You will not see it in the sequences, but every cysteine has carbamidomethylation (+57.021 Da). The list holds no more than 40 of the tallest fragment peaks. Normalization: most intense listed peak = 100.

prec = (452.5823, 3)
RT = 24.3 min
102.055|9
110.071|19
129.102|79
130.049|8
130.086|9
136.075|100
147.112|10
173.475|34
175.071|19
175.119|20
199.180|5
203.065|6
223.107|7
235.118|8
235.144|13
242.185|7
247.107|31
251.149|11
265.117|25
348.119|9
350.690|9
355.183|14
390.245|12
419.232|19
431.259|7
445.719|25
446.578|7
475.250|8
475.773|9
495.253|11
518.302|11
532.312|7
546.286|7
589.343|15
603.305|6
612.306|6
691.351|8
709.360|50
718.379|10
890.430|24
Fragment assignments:
147.112  y1 +K
475.250  y4 +EAQ
612.306  y5 +H
709.360  y6 +P
355.183  y6++
419.232  y7++ +K
475.773  y8++ +L
532.312  y9++ +I
129.102  y1-H2O
130.086  y1-NH3
691.351  y6-H2O
102.055  a1
265.117  a2
446.578  prec-H2O+++
235.118  PH internal
242.185  LK internal
110.071  imm(H)
136.075  imm(Y)
Match: EYILKPHEAQK
Match confidence: 0.99
Monoisotopic mass: 1354.7245 Da; Precursor error: +0.4 ppm; Source protein: HIG1 domain family member mitochondrial-like protein (ROHU_019285, A0A498M182); Neutral mass: 1354.725 Da; Order taken from the database: E1-Y2, E8-Q10

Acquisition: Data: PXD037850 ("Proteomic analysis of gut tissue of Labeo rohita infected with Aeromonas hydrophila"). Sample source (organism): Labeo rohita. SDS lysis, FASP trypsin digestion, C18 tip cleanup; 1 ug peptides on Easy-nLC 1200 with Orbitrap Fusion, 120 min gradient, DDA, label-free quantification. Sample conditions: material: intestine tissue; treatment: vehicle (PBS injection); time: 48 hours post infection. enzyme=trypsin. Fragmentation was carried out by HCD, with Orbitrap Fusion as the instrument.